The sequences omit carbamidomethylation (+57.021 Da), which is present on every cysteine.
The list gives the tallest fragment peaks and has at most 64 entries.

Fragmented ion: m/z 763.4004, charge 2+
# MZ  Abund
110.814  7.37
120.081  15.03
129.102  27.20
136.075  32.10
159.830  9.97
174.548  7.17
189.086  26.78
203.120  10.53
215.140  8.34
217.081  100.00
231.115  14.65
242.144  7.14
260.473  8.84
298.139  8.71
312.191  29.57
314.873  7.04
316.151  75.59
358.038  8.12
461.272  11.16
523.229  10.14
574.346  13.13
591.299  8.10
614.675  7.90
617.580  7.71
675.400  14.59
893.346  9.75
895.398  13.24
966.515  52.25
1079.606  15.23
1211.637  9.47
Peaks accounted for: 461.272 [y4+], 574.346 [y5+], 675.400 [y6+], 966.515 [y8+], 1079.606 [y9+], 217.081 [b2+], 316.151 [b3+], 129.102 [y1-H2O+], 298.139 [b3-H2O+], 189.086 [a2+], 203.120 [internal-VM-CO], 215.140 [internal-TI], 231.115 [internal-VM], 136.075 [immonium Y]
Peptide matches: {"SEVMLYQTINSLK": "confident"}
Modified residues: none
Explained intensity: 71%
Bond coverage: 7 of 12
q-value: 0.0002
Source protein: Chitinase-3-like protein 2 (CHI3L2, Q15782)
Protein's organism: Homo sapiens
Precursor neutral mass: 1524.786 Da
Order not shown by the fragments: S1-E2, Y6-Q7, N10-K13

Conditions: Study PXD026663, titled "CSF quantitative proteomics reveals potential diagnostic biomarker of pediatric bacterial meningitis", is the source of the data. The biological material was derived from Homo sapiens. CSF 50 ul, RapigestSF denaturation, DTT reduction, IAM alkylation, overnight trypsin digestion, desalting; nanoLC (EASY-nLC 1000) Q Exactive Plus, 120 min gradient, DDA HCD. Experimental condition: material: cerebrospinal fluid. Proteolytic enzyme: trypsin. These are deconvoluted peaks, so an ion of higher charge, the precursor included, can appear at its 1+ m/z.